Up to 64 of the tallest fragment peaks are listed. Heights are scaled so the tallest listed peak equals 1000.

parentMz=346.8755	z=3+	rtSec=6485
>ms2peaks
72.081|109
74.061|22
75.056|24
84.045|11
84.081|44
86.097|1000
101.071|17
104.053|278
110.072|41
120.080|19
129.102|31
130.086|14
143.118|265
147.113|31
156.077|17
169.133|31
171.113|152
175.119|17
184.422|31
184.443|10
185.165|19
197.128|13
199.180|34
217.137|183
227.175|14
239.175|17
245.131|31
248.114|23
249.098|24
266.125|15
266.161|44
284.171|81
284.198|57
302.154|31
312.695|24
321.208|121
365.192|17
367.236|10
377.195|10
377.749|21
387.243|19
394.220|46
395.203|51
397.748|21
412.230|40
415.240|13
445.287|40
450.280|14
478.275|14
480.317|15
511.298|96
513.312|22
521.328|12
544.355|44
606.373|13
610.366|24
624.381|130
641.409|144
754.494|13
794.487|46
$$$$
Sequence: MLGILVQHK
Conf.: very strong
Other candidates: -
Modifications: none | Formula: C47H83N13O11S | Monoisotopic mass: 1037.6056 Da | Error: -0.9 ppm | Share of listed intensity explained: 80% | Protein match: D-glutamate cyclase, mitochondrial (DGLUCY, Q7Z3D6) | Protein positions: 571-579 | Precursor neutral mass: 1037.605 Da
Marked peaks: 72.081 [Imm-V], 74.061 [y1++], 84.045 [Imm-Q-NH3], 84.081 [Imm-K-NH3], 86.097 [Imm-L/I], 101.071 [Imm-Q], 104.053 [Imm-M], 110.072 [Imm-H], 129.102 [y1-H2O], 130.086 [y1-NH3], 143.118 [LG-CO internal], 147.113 [y1], 171.113 [LG internal], 199.180 [IL-CO internal], 217.137 [a2], 227.175 [IL internal], 245.131 [b2], 266.125 [QH internal], 266.161 [y2-H2O], 284.171 [y2], 284.198 [LGI internal], 302.154 [b3], 312.695 [y5++], 365.192 [VQH internal], 387.243 [a4], 394.220 [y3-H2O], 395.203 [y3-NH3], 397.748 [y7++], 412.230 [y3], 415.240 [b4], 478.275 [LVQH internal], 511.298 [y4], 624.381 [y5], 794.487 [y7]

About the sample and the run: Organism(s): Homo sapiens. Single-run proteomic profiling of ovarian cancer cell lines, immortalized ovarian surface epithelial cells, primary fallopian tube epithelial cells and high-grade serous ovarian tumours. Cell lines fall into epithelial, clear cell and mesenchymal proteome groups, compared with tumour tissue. Recorded for this sample: material: high-grade serous ovarian tumour tissue; clinical group: high-grade serous ovarian cancer. Enzyme used for proteolysis: trypsin. The experiment used HCD for fragmentation.